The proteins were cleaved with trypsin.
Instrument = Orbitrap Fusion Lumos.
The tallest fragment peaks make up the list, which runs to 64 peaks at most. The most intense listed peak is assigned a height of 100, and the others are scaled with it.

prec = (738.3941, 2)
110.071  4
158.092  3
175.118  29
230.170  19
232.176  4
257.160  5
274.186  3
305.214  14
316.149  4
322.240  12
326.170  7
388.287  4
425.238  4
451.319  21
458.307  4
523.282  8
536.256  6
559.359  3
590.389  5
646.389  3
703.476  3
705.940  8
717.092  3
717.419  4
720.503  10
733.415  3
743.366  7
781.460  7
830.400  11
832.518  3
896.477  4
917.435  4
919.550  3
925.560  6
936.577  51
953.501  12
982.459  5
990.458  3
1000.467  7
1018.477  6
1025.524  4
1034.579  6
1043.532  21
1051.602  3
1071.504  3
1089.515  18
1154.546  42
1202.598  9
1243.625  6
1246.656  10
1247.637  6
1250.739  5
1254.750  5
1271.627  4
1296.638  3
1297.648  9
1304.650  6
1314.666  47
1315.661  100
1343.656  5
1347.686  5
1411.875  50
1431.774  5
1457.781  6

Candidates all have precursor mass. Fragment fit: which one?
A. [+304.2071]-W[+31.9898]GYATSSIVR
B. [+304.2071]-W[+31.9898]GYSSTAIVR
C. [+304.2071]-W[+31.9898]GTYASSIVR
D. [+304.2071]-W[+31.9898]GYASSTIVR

Option B, [+304.2071]-W[+31.9898]GYSSTAIVR.

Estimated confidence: good
Assignments:
y1	175.12
b7	1089.52
intact tag	305.21
y9	953.50
b4	830.40
b8	1202.60
b1	523.28
b6-H2O	1000.47
b3	743.37
b6	1018.48
y2-NH3	257.16
y8	896.48
y4	458.31
b5	917.44
y5	559.36
y7	733.42
b7-H2O	1071.50
y1-NH3	158.09
y2	274.19
y6	646.39